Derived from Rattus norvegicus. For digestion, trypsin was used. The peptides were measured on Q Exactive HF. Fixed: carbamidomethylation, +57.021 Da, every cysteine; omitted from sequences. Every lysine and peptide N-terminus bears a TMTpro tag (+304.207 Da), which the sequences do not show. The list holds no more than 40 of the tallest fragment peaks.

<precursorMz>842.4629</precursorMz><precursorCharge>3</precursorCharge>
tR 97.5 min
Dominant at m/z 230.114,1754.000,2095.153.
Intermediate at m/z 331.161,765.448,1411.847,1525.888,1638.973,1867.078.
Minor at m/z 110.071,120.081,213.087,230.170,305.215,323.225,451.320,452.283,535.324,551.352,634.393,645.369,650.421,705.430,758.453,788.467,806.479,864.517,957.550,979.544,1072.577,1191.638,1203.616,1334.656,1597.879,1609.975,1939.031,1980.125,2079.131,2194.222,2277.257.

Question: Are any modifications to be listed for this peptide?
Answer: None to report.

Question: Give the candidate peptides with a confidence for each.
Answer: FVVDVDKNIDINDVTPN
Estimated confidence: secure

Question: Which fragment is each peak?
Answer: 230.114 y(2), 1754.000 b(10), 1525.888 b(8), 765.448 b(4), 1638.973 b(9), 1867.078 b(11), 1411.847 b(7), 331.161 y(3), 551.352 b(2), 213.087 y(2)-NH3, 452.283 b(1), 979.544 b(6), 650.421 b(3), 120.081 immonium F, 305.215 intact tag, 2079.131 b(13)-NH3, 864.517 b(5)

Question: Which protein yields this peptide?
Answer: 26S proteasome regulatory subunit 8 (Psmc5, P62198), residues 95 to 111.

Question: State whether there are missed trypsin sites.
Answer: 1 altogether: after K7.